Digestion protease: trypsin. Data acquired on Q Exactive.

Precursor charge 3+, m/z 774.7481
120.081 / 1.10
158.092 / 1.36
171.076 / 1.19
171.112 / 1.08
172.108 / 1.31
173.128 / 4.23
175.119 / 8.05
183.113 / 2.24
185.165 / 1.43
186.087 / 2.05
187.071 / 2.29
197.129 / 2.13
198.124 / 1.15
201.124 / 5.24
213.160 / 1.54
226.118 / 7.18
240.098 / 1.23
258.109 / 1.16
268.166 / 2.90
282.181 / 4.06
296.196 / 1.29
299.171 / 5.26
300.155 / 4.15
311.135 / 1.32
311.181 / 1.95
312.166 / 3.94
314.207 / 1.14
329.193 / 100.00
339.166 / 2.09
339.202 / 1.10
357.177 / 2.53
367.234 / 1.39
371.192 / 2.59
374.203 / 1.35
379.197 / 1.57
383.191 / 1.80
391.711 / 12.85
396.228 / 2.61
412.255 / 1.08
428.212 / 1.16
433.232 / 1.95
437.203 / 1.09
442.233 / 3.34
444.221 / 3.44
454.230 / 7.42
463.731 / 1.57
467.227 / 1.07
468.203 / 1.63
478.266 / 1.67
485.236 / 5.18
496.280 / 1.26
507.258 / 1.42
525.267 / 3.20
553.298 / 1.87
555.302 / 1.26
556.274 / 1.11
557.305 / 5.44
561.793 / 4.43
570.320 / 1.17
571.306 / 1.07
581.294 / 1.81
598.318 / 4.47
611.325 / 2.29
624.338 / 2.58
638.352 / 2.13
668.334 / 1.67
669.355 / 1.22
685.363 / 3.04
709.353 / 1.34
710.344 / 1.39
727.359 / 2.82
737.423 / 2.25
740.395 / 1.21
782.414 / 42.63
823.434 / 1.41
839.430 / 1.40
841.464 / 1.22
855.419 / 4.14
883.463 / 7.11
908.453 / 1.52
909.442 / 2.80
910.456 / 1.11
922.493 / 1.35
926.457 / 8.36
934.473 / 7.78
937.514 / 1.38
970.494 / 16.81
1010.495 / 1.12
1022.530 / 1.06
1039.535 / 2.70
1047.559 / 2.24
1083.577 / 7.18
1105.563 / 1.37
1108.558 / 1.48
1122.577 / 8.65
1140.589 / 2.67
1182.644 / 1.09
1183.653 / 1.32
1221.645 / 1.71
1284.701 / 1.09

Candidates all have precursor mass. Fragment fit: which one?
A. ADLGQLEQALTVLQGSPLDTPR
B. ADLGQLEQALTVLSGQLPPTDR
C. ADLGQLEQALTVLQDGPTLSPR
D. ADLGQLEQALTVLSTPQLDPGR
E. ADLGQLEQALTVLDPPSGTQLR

D, which is ADLGQLEQALTVLSTPQLDPGR. b and y ions with a match: 14 for A, 16 for B, 14 for C, 22 for D and 14 for E.

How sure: almost certain, 99%
Peak assignments: 329.19 [y3]; 782.41 [y7]; 970.49 [y9]; 391.71 [y7++]; 1122.58 [b11-H2O]; 926.46 [b9]; 175.12 [y1]; 454.23 [int. PQLD]; 1083.58 [y10]; 226.12 [int. PQ]; 883.46 [y8]; 557.31 [y5]; 299.17 [int. LGQ]; 201.12 [int. TV]; 485.24 [b5]; 598.32 [b6]; 173.13 [int. TV-CO]; 300.16 [b3]; 855.42 [b8]; 312.17 [y3-NH3]; 444.22 [y4]; 442.23 [y8++]; 685.36 [y6]; 727.36 [b7]; 1039.54 [b10]; 1140.59 [b11]; 371.19 [int. QLE]; 357.18 [b4]; 187.07 [b2]; 183.11 [int. TV-H2O]; 339.17 [b4-H2O]; 186.09 [int. GQ]; 311.18 [y3-H2O]; 433.23 [y8-H2O++]; 581.29 [b6-NH3]; 383.19 [int. LDPG]; 1221.65 [b12-H2O]; 668.33 [y6-NH3]; 213.16 [int. VL]; 908.45 [b9-H2O]; 185.17 [int. VL-CO]; 158.09 [y1-NH3]; 709.35 [b7-H2O]; 1183.65 [y11 13C]; 296.20 [int. LTV-H2O]; 240.10 [int. EQ-H2O]; 570.32 [a6]; 428.21 [int. GQLE]; 258.11 [int. EQ]; 198.12 [int. PQ-CO]; 314.21 [int. LTV]; 339.20 [int. PQL]; 1182.64 [y11]; 171.11 [int. LG]; 412.26 [int. LGQL]; 467.23 [b5-H2O]